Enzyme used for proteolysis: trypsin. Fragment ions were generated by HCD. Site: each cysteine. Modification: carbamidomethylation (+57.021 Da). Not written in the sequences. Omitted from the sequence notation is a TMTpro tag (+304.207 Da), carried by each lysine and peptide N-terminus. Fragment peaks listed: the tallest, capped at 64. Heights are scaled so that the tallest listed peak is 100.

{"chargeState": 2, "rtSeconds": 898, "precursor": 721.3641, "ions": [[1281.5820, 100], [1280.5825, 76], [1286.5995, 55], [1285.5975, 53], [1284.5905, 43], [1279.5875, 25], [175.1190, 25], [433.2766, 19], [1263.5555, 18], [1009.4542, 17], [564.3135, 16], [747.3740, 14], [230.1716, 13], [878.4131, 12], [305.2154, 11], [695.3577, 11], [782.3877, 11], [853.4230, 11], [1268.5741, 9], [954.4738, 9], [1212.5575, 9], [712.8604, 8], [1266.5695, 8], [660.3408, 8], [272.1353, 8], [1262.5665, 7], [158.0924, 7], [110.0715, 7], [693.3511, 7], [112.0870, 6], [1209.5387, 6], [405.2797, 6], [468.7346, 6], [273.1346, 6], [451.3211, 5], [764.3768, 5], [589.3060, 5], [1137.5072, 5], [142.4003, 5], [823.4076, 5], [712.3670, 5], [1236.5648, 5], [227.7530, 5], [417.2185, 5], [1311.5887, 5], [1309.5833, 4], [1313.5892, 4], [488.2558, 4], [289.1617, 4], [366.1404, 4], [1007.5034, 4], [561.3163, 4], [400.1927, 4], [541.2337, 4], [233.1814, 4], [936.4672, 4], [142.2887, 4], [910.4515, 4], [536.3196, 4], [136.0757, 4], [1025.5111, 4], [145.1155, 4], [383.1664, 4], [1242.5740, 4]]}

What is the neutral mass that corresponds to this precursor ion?
From (m/z − 1.00728) × 2 we get 1440.714 Da.

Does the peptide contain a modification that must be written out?
No modifications to list.

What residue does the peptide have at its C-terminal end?
That is arginine (R).

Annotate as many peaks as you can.
175.1190 = y1; 289.1617 = y2; 417.2185 = y3; 488.2558 = y4; 589.3060 = y5; 660.3408 = y6; 747.3740 = y7; 878.4131 = y8; 1009.4542 = y9; 433.2766 = b1; 564.3135 = b2; 695.3577 = b3; 782.3877 = b4; 853.4230 = b5; 954.4738 = b6; 1025.5111 = b7; 158.0924 = y1-NH3; 272.1353 = y2-NH3; 400.1927 = y3-NH3; 764.3768 = b4-H2O; 936.4672 = b6-H2O; 1007.5034 = b7-H2O; 405.2797 = a1; 536.3196 = a2; 712.3670 = parent-H2O(2+); 712.8604 = parent-NH3(2+); 112.0870 = imm R-NH3; 305.2154 = tag ion

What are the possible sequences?
QMMSATAQNR
Confidence: high, 99%